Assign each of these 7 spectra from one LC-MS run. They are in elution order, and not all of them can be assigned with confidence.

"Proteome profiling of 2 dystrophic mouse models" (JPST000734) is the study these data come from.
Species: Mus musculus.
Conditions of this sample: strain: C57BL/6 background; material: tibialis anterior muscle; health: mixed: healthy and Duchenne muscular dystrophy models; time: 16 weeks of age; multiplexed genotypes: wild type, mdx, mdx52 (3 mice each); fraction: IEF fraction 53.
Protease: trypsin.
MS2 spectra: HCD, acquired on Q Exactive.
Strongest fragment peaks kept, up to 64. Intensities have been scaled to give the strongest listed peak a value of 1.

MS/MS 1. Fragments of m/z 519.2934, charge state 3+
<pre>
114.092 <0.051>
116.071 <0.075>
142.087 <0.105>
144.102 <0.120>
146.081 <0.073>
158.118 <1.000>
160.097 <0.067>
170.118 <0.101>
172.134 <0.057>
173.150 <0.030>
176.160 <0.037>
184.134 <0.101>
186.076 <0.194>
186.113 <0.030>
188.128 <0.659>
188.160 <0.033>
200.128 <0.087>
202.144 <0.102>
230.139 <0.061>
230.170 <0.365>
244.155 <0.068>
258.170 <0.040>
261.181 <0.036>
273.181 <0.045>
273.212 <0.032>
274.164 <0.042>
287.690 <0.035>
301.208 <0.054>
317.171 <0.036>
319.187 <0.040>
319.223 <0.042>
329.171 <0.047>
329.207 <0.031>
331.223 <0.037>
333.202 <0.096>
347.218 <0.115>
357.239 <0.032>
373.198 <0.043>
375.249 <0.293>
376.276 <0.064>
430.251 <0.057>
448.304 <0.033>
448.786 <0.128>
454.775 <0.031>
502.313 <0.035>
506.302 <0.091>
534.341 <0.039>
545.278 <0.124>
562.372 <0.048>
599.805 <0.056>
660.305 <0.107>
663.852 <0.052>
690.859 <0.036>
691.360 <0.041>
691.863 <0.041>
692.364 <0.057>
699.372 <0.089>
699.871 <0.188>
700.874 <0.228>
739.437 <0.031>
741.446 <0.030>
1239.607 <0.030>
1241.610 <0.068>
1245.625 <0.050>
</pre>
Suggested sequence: [+229.1629]-AEDDM[+31.9898]K[+229.1629]K[+229.1629]
Conf.: toss-up, 40%
Other possibilities: none found
Peak labels: 230.170 whole tag | 273.212 a1 | 301.208 b1 | 376.276 y1 | 430.251 b2 | 448.786 y3++ | 506.302 y4++ | 545.278 b3 | 660.305 b4

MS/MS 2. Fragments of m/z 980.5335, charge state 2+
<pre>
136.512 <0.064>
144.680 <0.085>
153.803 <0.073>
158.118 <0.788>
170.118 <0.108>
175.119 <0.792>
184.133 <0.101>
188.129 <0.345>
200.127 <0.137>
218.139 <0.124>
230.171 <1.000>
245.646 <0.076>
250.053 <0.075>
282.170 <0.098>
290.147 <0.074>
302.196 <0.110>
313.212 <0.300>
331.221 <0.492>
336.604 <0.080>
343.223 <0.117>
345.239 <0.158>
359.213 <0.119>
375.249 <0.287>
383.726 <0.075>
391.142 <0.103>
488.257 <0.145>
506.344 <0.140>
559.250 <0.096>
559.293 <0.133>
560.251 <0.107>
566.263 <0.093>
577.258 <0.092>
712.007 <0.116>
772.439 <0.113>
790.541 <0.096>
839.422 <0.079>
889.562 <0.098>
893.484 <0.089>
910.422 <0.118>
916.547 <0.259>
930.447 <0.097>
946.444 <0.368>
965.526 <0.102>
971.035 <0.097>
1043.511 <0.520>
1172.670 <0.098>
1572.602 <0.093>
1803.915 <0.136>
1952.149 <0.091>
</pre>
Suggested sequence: [+229.1629]-EEAK[+229.1629]PASPSSVQDR at M+1
Conf.: near certain, 99%
Other possibilities: none found
Formula: C77[13C]8H141N21[15N]2O29
Bond coverage: 6 of 13
Peak labels: 175.119 y1 | 230.171 whole tag | 290.147 y2 | 331.221 a1 | 359.213 b1 | 488.257 b2 | 559.293 b3 | 916.547 b4 | 971.035 precursor-H2O++ | 1043.511 y10

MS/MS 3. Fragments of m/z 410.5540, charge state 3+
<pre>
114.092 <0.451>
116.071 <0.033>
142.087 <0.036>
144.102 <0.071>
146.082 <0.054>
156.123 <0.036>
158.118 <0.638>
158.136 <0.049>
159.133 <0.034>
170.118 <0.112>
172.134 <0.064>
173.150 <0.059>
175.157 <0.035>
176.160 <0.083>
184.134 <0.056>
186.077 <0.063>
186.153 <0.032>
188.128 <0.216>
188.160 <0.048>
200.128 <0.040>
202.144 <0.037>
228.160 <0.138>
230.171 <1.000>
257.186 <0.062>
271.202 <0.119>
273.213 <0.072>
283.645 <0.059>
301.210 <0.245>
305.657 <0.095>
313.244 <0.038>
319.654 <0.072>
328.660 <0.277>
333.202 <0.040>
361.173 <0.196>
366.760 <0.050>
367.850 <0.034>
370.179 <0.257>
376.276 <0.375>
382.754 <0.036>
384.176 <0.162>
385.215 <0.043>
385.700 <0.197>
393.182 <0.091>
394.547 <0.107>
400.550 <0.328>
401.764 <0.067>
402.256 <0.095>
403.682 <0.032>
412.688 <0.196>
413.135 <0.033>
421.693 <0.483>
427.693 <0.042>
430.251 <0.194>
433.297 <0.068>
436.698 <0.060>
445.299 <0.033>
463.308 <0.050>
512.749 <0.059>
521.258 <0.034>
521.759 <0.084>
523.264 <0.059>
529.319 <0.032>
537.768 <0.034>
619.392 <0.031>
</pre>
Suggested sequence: no confident match

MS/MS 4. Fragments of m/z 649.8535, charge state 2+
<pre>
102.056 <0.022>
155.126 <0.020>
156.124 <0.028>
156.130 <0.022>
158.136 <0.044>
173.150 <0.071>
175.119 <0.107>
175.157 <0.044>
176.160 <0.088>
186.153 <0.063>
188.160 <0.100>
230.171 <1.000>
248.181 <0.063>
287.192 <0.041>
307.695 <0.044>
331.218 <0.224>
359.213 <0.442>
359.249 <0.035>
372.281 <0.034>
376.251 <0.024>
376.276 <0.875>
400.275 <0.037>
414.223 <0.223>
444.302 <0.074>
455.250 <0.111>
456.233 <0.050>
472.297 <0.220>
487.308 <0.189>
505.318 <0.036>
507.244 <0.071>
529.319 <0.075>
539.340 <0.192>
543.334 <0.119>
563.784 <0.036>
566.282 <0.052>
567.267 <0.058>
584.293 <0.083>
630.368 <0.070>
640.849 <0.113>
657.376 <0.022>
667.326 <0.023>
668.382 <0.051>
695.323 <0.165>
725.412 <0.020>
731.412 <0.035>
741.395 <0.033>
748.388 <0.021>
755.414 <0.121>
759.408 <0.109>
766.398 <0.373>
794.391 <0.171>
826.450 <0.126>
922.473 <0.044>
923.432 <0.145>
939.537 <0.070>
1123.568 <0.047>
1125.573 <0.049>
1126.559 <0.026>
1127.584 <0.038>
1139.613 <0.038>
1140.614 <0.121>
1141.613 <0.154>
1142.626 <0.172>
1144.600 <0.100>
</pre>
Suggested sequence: [+229.1629]-GLEQVEK[+229.1629] with a calcium ion in place of two protons (+37.947 Da) (unlocalised)
Conf.: very likely, 90%
Other possibilities: none found
Peak labels: 102.056 Imm-E | 230.171 whole tag | 287.192 b1 | 359.249 y1-NH3 | 372.281 a2 | 376.276 y1 | 400.275 b2 | 487.308 y2-H2O | 505.318 y2 | 567.267 b3 | 640.849 precursor-H2O++ | 667.326 a4 | 695.323 b4 | 766.398 a5 | 794.391 b5 | 923.432 b6

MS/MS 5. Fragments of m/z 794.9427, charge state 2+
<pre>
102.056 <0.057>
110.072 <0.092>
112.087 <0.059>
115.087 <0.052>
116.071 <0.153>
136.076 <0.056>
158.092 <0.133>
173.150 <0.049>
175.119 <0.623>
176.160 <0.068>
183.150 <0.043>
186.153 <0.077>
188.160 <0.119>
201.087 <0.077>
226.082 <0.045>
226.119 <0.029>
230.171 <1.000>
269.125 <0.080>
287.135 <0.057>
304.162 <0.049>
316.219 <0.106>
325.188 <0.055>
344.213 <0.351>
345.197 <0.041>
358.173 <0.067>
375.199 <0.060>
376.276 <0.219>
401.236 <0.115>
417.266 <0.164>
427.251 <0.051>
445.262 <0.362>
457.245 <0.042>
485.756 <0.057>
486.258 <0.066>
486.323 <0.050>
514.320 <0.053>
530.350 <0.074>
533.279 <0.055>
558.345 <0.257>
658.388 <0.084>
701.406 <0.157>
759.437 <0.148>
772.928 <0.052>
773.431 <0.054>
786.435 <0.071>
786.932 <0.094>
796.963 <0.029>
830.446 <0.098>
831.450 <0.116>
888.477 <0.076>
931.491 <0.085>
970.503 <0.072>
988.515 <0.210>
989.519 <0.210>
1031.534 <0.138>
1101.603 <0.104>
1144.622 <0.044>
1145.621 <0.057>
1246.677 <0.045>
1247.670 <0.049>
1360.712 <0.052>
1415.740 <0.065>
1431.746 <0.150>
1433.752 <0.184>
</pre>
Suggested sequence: [+229.1629]-NTIE[+14.0157]ETGILAER
Conf.: very likely, 90%
Other possibilities: none found
Formula: C65[13C]4H118N17[15N]O24
Bond coverage: 11 of 11
Peak labels: 102.056 Imm-E | 112.087 Imm-R-NH3 | 158.092 y1-NH3 | 175.119 y1 | 201.087 AE internal | 230.171 whole tag | 287.135 y2-NH3 | 304.162 y2 | 316.219 a1 | 344.213 b1 | 358.173 y3-NH3 | 375.199 y3 | 417.266 a2 | 427.251 b2-H2O | 445.262 b2 | 530.350 a3 | 558.345 b3 | 658.388 y6 | 701.406 b4 | 759.437 y7 | 786.435 precursor-NH3++ | 786.932 precursor-NH3++ iso1 | 830.446 b5 | 888.477 y8 | 931.491 b6 | 970.503 b7-H2O | 988.515 b7 | 989.519 b7 iso1 | 1031.534 y9 | 1101.603 b8 | 1144.622 y10 | 1145.621 y10 iso1

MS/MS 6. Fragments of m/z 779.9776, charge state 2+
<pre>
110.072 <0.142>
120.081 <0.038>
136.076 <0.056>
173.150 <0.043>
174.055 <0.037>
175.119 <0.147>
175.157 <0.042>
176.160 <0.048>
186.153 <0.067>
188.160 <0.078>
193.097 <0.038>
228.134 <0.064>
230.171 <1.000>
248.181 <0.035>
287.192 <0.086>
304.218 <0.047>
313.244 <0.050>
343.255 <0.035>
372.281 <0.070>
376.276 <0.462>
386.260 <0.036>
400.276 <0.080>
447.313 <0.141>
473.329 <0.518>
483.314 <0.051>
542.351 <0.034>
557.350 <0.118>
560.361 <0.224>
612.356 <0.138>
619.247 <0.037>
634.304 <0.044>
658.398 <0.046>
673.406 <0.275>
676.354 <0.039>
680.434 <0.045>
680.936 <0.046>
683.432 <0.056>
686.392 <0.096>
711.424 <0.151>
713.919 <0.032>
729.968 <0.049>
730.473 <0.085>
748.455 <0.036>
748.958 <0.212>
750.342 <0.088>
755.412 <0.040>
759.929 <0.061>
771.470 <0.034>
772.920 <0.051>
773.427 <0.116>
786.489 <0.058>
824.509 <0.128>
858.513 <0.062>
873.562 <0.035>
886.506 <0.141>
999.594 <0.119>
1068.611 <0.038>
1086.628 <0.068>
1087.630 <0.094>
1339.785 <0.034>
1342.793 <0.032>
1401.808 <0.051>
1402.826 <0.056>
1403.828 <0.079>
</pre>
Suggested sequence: [+229.1629]-VK[+100.0160]ESLISPK[+229.1629]
Conf.: very likely, 90%
Other possibilities: none found
Formula: C65[13C]8H125N13[15N]2O21
Bond coverage: 7 of 8
Peak labels: 230.171 whole tag | 376.276 y1 | 473.329 y2 | 542.351 y3-H2O | 557.350 b2 | 560.361 y3 | 658.398 a3 | 686.392 b3 | 755.412 b4-H2O | 771.470 precursor-NH3++ | 773.427 b4 | 858.513 a5 | 873.562 y6 | 886.506 b5 | 999.594 b6 | 1068.611 b7-H2O | 1086.628 b7

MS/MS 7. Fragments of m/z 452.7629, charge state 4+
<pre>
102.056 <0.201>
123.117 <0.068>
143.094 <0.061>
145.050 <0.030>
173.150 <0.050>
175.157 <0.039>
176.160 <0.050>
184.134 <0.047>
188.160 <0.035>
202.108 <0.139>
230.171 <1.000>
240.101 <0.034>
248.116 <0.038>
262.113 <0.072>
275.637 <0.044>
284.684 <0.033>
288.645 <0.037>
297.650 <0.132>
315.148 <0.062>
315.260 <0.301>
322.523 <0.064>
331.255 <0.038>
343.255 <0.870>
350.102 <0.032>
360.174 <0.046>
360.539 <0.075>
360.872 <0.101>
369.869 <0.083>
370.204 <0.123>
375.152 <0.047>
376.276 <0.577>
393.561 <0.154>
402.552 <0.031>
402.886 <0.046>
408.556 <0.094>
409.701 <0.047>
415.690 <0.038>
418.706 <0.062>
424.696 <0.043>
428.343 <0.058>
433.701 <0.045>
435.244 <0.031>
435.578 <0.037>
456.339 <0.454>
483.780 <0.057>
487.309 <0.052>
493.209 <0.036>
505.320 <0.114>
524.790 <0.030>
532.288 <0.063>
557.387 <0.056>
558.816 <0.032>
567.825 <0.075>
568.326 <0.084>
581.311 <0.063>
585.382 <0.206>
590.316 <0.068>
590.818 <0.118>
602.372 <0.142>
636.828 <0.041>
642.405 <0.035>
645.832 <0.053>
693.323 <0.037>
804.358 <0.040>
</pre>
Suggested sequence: unknown